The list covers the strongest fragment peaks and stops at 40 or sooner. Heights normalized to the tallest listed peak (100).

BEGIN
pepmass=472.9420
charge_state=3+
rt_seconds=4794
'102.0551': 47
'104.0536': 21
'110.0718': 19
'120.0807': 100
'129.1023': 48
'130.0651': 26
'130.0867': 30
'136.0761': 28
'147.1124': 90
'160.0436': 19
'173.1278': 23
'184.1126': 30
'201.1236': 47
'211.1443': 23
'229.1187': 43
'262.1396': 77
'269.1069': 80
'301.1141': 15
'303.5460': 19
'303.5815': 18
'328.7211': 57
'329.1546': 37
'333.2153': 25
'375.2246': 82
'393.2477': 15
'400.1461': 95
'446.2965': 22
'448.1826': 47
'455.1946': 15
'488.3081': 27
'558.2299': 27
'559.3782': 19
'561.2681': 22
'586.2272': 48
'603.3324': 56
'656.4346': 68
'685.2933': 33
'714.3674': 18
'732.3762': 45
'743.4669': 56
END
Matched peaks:
120.08  immonium F
129.10  y1-H2O
130.09  y1-NH3
147.11  y1
301.11  GQD internal
328.72  y6 2+
333.22  y3
446.30  y4
448.18  b4
559.38  y5
561.27  b5
656.43  y6
743.47  y7
First choice: FGQDIISPLLSVK - 99%
Mass error: +1.2 ppm
Share of listed intensity explained: 37%
Cleavages seen: 8 of 12
Protein's organism: Bos taurus
Observed mass: 1415.804 Da
Probably mixed in: MHMWVEDILDK [z=3] - y2 262.14, b2 269.11, y3 375.22, b3 400.15, y4 488.31, b4 586.23, y5 603.33, b5 685.29, y6 732.38

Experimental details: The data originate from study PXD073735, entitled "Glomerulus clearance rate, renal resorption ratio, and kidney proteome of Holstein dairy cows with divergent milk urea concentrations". The sample derives from Bos taurus. The sample: strain: German Holstein; material: kidney cortex and medulla; medium: total mixed ration, 15% crude protein. Enzyme: trypsin. Instrument for these spectra: Q Exactive HF.